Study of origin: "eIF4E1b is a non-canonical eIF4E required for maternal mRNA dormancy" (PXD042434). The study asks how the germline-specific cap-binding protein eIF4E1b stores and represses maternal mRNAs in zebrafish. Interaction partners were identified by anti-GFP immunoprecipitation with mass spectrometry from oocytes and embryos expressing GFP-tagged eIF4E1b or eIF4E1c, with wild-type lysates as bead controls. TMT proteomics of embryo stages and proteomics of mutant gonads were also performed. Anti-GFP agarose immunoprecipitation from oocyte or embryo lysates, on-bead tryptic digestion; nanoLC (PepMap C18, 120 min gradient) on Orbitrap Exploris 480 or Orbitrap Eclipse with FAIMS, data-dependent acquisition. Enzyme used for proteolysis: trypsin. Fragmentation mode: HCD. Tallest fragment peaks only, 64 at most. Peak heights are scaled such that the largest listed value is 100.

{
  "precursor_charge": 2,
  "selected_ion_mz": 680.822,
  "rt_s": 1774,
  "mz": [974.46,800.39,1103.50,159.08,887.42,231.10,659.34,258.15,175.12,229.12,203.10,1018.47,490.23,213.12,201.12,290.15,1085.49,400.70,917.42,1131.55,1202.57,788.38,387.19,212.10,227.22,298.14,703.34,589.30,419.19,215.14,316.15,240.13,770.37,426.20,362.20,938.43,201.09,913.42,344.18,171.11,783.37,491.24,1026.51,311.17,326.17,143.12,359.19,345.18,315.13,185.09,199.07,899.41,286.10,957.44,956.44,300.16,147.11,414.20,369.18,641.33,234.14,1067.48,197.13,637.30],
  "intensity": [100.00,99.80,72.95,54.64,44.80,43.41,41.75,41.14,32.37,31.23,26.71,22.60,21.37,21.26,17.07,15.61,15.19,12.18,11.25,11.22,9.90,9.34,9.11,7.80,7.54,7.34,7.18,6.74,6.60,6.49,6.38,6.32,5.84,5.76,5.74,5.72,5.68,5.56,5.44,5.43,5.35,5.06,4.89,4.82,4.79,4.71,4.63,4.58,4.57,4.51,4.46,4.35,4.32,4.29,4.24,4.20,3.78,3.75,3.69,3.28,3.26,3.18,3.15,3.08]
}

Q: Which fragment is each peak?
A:
175.12 → y1
290.15 → y2
419.19 → y3
490.23 → y4
589.30 → y5
703.34 → y6
800.39 → y7
400.70 → y7++
887.42 → y8
974.46 → y9
1103.50 → y10
1202.57 → y11
637.30 → y12++
159.08 → b2
258.15 → b3
387.19 → b4
783.37 → y7-NH3
956.44 → y9-H2O
1085.49 → y10-H2O
240.13 → b3-H2O
369.18 → b4-H2O
359.19 → a4
143.12 → internal-AV-CO
171.11 → internal-AV
185.09 → internal-SP
201.09 → internal-AE
201.12 → internal-VE-CO
212.10 → internal-PN
229.12 → internal-VE
298.14 → internal-VES-H2O
300.16 → internal-AVE
311.17 → internal-PNV
316.15 → internal-VES
414.20 → internal-NVAE
957.44 → y9-H2O M+1

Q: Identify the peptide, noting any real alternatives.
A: {"SAVESSPNVAEDR": 0.99}

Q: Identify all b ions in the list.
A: b2, b3 and b4.